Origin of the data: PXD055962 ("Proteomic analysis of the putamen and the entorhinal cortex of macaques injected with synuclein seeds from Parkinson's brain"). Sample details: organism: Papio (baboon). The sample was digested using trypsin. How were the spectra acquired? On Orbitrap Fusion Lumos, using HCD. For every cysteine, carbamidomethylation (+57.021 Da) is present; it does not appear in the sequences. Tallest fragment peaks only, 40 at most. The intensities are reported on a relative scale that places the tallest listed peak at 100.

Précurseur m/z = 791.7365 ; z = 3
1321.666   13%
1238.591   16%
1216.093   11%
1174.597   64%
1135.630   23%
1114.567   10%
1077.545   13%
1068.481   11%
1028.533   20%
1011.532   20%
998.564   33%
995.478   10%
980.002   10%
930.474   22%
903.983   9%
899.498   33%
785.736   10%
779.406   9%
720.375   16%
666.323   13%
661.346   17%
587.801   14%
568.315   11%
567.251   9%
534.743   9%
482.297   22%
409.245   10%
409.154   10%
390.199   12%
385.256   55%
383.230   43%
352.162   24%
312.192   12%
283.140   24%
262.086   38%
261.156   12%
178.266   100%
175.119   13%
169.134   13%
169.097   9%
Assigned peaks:
y1: 175.119
y3: 385.256
y8: 899.498
y9: 998.564
y10: 1135.630
y10²⁺: 568.315
y16²⁺: 903.983
y18²⁺: 1011.532
y19³⁺: 720.375
b3: 352.162
b5: 567.251
b6: 666.323
b7: 779.406
b9: 1068.481
b9²⁺: 534.743
b11: 1238.591
precursor-H2O³⁺: 785.736
ID: DVHSQVICEVAHVTLQGDPLR - confident, 99%
Calculated mass: 2372.1907 Da | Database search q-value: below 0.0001